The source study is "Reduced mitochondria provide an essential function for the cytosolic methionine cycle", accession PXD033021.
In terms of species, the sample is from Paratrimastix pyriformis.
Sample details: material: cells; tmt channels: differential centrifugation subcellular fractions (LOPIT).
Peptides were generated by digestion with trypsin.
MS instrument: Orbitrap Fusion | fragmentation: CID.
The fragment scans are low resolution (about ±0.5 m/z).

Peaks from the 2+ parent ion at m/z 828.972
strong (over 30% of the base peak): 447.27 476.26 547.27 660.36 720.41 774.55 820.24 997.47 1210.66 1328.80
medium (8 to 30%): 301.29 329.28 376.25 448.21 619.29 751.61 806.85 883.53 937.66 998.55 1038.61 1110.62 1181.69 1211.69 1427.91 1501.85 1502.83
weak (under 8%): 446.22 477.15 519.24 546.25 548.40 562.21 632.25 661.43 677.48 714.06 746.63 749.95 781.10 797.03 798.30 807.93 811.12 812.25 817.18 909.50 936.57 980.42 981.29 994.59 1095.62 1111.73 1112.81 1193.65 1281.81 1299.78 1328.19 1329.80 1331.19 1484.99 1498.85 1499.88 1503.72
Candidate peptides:
1) (+229.16)-VFAINYTGDAK(+229.16)	0.99
Mods: a TMT 6/10/11-plex tag on the N-terminus and a TMT 6/10/11-plex tag on K11
Molecular formula: C71[13C]8H123N15[15N]2O21
Monoisotopic mass: 1655.9289 Da
Explained intensity: 82%
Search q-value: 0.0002
Protein: DDB1- and CUL4-associated factor 13 (PAPYR_241, A0ABQ8V1Q6)
Protein's organism: Paratrimastix pyriformis
Precursor neutral mass: 1655.929 Da
Assignments: 447.27 -> y2, 1210.66 -> b9, 997.47 -> y7, 820.24 -> p-H2O++, 547.27 -> b3, 1328.80 -> y10, 660.36 -> b4, 720.41 -> y5, 476.26 -> b2, 774.55 -> b5, 1110.62 -> y8, 883.53 -> y6, 1181.69 -> y9, 329.28 -> b1, 937.66 -> b6, 619.29 -> y4, 376.25 -> y1, 1211.69 -> b9 M+1, 301.29 -> a1, 1038.61 -> b7, 998.55 -> y7 M+1, 1281.81 -> b10, 562.21 -> y3, 519.24 -> a3, 909.50 -> a6, 980.42 -> y7-NH3, 1329.80 -> y10 M+1, 1193.65 -> b9-NH3, 1111.73 -> y8 M+1, 1095.62 -> b8, 661.43 -> b4 M+1, 548.40 -> b3 M+1, 477.15 -> b2 M+1, 981.29 -> y7-NH3 M+1